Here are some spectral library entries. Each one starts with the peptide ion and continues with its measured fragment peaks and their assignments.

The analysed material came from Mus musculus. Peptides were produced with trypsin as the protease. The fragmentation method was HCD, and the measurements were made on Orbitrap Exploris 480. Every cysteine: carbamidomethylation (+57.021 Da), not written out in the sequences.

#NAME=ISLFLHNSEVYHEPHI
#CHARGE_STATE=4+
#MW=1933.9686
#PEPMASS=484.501
mass/charge  rel. int.    label
110.072      604          imm. H
120.081      633          imm. F
122.134      82
125.466      80
129.102      243
130.065      84
132.102      107          y1
136.076      449          imm. Y
147.113      128
173.128      704          a2
175.118      148
185.165      95
187.146      93
196.541      82
197.093      81
197.129      75
201.124      507          b2
207.123      129
218.122      103
225.087      999
233.166      176
235.119      99
243.135      116
269.161      121          y2
275.082      97
316.661      99           y5++
338.172      620
348.195      194          int SLF
366.215      320          y3
371.197      82
374.702      80
388.168      161
388.663      129
398.198      124          y6++
403.213      82
411.666      391
414.200      85
419.215      88
435.235      243
439.213      105
452.670      84
454.547      161          y11+++
460.236      92
467.217      259
476.193      117
478.273      89
487.235      218
495.258      85           y4
536.280      102
541.266      128          y13+++
554.941      136
555.275      153
573.324      212
575.344      102
592.293      95
600.318      201
602.288      104
607.974      209          y15+++
608.302      444
613.295      228
615.776      102
623.314      162
624.768      85
632.317      155          y5
652.380      77
663.812      105
681.313      345          y11++
692.329      119
720.329      115
729.352      95           y12-NH3++
737.854      214          y12++
738.347      549
777.868      107
795.372      127          y6
805.411      82
811.393      237          y13++
842.440      97
928.469      142
966.883      85
1027.527     156
1328.729     86
Probability: 99%

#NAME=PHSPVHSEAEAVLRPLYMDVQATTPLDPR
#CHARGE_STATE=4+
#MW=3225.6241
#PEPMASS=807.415
mass/charge  rel. int.    label
110.071      280          imm. H
120.081      82
129.102      65
136.076      60           imm. Y
147.113      61
175.119      65           y1
185.092      38           int SP
200.103      36           int QA
201.123      49           int LD-CO
209.140      339          int VH-CO
228.134      46           int VQ
229.117      38           int LD
235.120      167          b2
237.106      31
237.135      519          int VH
272.172      999          y2
278.153      40
299.170      87           y5++
326.171      80           int PLD
366.192      61
384.202      84
427.218      34           y8-NH3++
436.207      69           b8++
497.284      56
498.285      57
511.254      33
536.247      70           b10++
571.765      78           b11++
597.337      319          y5
621.296      56           b12++
677.838      41           b13++
686.367      96
694.789      33
698.389      119          y6
704.690      34
705.344      34
710.685      270          b19+++
729.392      32
744.049      36
755.889      75           b14++
775.368      47
776.373      56
786.381      73
789.381      34
790.400      51
797.898      106
798.883      73
799.431      221          y7
801.081      40
801.406      41           y14-H2O++
824.796      32
850.454      60
851.463      97
860.937      37
861.462      43
862.407      98
870.473      201          y8
871.458      124
871.769      71
885.343      35
889.448      35
902.401      44
942.494      90           b17++
948.466      42
964.523      43
974.484      33
980.498      46
998.524      168          y9
999.515      46           b18-NH3++
1008.011     77           b18++
1017.439     48
1051.564     73
1056.517     48           b19-H2O++
1065.534     507          b19++
1067.007     132
1071.510     38
1072.035     33
1075.528     40
1088.558     59
1098.498     34
1115.069     231          b20++
1115.555     405
1116.523     168
1138.599     65
1179.110     106          b21++
1214.590     66           b22++
1215.106     85
1225.611     40
1229.573     118
1243.626     32
1256.622     37           b23-NH3++
1258.636     63
1297.623     37
1307.656     41
1375.663     121
1376.649     674
1475.701     84
1476.712     87
3018.411     61
3110.490     71
Probability: 99%

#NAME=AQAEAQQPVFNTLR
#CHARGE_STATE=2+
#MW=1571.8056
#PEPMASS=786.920
mass/charge  rel. int.    label
110.071      19
122.513      13
129.066      16
129.102      15
130.407      15
155.082      18
166.050      15
172.109      19           a2
173.092      11           int AE-CO
175.119      59           y1
183.077      100          b2-NH3
200.103      353          b2
201.087      66           int AE
208.109      12
226.118      15           int QP
240.098      12
254.113      16           b3-NH3
257.124      22           int QQ
271.140      181          b3
272.122      58           int AEA
288.204      14           y2
289.149      17
296.153      19
311.136      43           int QAE-H2O
312.117      21
328.162      45           int AQQ
329.145      35           int QAE
337.151      25
342.177      16
343.162      13
355.161      15
357.139      17
365.145      20
371.239      15           y3-H2O
372.186      29           a4
382.173      53           b4-H2O
383.156      68           b4-NH3
389.252      31           y3
399.198      16
400.183      134          b4
417.211      13
423.745      12           y7++
426.199      16
443.229      21
453.209      18           b5-H2O
454.194      18           b5-NH3
471.220      80           b5
478.770      11           y8-H2O++
488.247      26
503.294      63           y4
510.233      25
511.216      29
528.243      47
542.794      12           y9-H2O++
581.271      18           b6-H2O
582.253      31           b6-NH3
599.280      77           b6
616.304      38
639.274      14
650.364      100          y5
709.325      20           b7-H2O
710.315      33           b7-NH3
727.337      69           b7
731.130      28
731.380      36
742.389      19           y13-H2O++
749.436      29           y6
769.388      12
777.370      26
777.849      18
778.389      18
782.904      25
783.153      72
783.401      50
829.456      25           y7-NH3
831.775      12
846.484      999          y7
874.466      40
874.793      50
875.134      17
916.446      11
928.815      19
929.156      26
929.474      11
956.527      15           y8-H2O
957.520      52           y8-NH3
974.543      350          y8
974.828      25
1068.531     12
1085.577     55           y9-NH3
1102.604     268          y9
1156.613     37           y10-NH3
1166.554     11           b11-H2O
1173.640     290          y10
1201.552     14
1285.668     23
1302.682     137          y11
1356.701     33           y12-NH3
1373.721     210          y12
1375.692     23
Probability: 90%

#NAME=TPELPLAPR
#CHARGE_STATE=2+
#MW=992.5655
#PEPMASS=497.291
mass/charge  rel. int.    label
110.072      223
115.051      43
120.081      365
129.067      180
129.102      155
130.050      95
130.087      68
136.076      443
136.087      66
143.083      46
143.118      59
147.077      77
147.113      130
157.134      72
158.093      36           y1-NH3
164.082      84
171.113      253          a2
175.071      224
175.120      252          y1
175.429      37
181.098      71           b2-H2O
183.150      106
185.057      50
185.129      117
185.164      52
187.144      41
197.130      39
199.107      308          b2
199.181      108
200.140      47
201.124      70
203.067      86
204.133      39
204.839      41
211.145      76
215.139      93
221.131      54
227.103      222
230.077      70
235.108      253
243.134      76
249.160      311
255.146      64           y2-NH3
272.172      105          y2
274.154      49
277.151      73
277.182      70
277.678      48
288.205      256
291.085      45
293.132      42
310.139      84           b3-H2O
328.152      264          b3
336.177      73
340.187      135          int PEL
352.221      80
379.211      95
413.237      64           a4
423.215      49
441.235      106          b4
446.766      192          y8++
472.235      99
472.325      47
479.246      71
492.292      69
529.274      87
533.284      135
542.306      43
544.219      54
547.300      322
553.346      999          y5
564.348      55
586.293      109
604.339      164
643.801      86
666.441      215          y6
670.341      142
694.367      157
702.432      194
703.436      392
705.189      150
706.438      49
716.313      86
717.429      341
718.419      143
721.407      70
732.392      276
763.452      61
766.386      58
767.395      71
783.428      86
795.463      317          y7
796.444      103
892.502      66
943.448      65
970.412      122
971.405      134
Probability: 99%